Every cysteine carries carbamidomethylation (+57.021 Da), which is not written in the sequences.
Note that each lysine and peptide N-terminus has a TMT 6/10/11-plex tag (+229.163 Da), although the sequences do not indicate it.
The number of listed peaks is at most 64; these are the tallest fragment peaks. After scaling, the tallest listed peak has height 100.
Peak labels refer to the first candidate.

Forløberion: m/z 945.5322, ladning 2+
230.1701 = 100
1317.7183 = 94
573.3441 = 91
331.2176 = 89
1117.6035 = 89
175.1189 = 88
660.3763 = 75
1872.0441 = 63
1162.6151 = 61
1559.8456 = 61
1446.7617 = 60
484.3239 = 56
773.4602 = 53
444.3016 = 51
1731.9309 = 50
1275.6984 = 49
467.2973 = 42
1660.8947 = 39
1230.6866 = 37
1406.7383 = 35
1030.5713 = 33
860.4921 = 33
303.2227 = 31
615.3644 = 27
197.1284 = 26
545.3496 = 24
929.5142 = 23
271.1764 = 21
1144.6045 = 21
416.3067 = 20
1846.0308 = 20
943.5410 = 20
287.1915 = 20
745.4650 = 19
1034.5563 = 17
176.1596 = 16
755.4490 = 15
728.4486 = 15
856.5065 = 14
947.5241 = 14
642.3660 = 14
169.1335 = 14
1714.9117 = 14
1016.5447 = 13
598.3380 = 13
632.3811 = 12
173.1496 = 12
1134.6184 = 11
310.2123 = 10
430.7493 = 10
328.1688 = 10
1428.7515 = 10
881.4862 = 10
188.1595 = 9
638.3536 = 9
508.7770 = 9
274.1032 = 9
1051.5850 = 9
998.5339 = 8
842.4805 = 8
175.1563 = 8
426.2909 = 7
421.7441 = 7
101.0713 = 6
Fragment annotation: y1 175.12, y4 484.32, y5 615.36, y6 728.45, y7 856.51, y8 943.54, y9 1030.57, y10 1117.60, y11 1230.69, y12 1317.72, y13 1446.76, y14 1559.85, b1 331.22, b2 444.30, b3 573.34, b4 660.38, b5 773.46, b6 860.49, b7 947.52, b8 1034.56, b9 1162.62, b10 1275.70, b11 1406.74, y2-NH3 271.18, y4-NH3 467.30, y5-NH3 598.34, y13-H2O 1428.75, b2-H2O 426.29, b4-H2O 642.37, b5-H2O 755.45, b6-H2O 842.48, b7-H2O 929.51, b8-H2O 1016.54, b9-H2O 1144.60, a1 303.22, a2 416.31, a3 545.35, a4 632.38, a5 745.47, a9 1134.62, int(PV-CO) 169.13, int(PV) 197.13, int(PVI) 310.21, int(MPV) 328.17, imm. Q 101.07, tag ion 230.17
Candidates, best first:
- TLESISSSQIMPVIR - 99%
Modified residues: only the fixed ones | Theoretical neutral mass: 1889.0495 Da | Intensity explained: 84% | Cleavages seen: 12 of 14 | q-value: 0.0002 | Protein match: UPF0354 protein SAV1743 (SAV1743, Q99TC1) | Location: 78-92 | Species: Staphylococcus aureus | Neutral mass: 1889.050 Da | Order taken from the database: P12-I14

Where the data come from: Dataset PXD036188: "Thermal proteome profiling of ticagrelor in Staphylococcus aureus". This sample is of Staphylococcus aureus origin. Recorded for this sample: tmt mix: ticagrelor doses and temperatures (2D thermal proteome profiling). Enzyme: trypsin. Instrument used: Q Exactive.